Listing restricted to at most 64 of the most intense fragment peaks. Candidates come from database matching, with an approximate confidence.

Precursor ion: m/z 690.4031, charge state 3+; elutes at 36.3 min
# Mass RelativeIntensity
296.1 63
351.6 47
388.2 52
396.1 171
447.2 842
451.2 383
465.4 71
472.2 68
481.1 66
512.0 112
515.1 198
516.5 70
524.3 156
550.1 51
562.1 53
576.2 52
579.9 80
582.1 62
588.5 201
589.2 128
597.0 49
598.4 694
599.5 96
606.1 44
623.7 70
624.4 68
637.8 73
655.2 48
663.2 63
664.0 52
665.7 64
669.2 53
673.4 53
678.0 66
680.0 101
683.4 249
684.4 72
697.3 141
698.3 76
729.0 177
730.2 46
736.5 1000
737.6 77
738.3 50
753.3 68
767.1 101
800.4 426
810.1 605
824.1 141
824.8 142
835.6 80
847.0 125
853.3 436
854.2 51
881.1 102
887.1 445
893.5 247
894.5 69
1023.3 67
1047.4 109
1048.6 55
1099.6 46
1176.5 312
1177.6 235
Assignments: y5++ at 447.2, y1+ at 451.2, y6++ at 512.0, b7++ at 524.3, b2+ at 562.1, b8-H2O++ at 579.9, b8++ at 588.5, y2+ at 598.4, y2+ isotope at 599.5, y9++ at 655.2, b3+ at 663.2, y3+ at 697.3, y3+ isotope at 698.3, b11++ at 736.5, b12++ at 810.1, y5+ at 893.5, y5+ isotope at 894.5, b7+ at 1047.4, b7+ isotope at 1048.6, b8+ at 1176.5, b8+ isotope at 1177.6
Candidate: (itraq8)-WATPSTVEPVVFK(itraq8)
Confidence: 99%
Monoisotopic mass: 2068.1818 Da
Mass error: +2.7 ppm
Protein match: Eukaryotic translation initiation factor 3 subunit A (RPG1, P38249)
Location: 42-54
Species: Saccharomyces cerevisiae
Precursor neutral mass: 2068.187 Da
Residues the ladder does not order: W1-A2, S5-V7, P9-V10

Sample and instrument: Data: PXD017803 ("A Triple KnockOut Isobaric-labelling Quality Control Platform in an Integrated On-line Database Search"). The sample was taken from Saccharomyces cerevisiae. The digesting enzyme was trypsin. Precursor fragmentation: CID. MS2 resolution: low (0.5 m/z tolerance).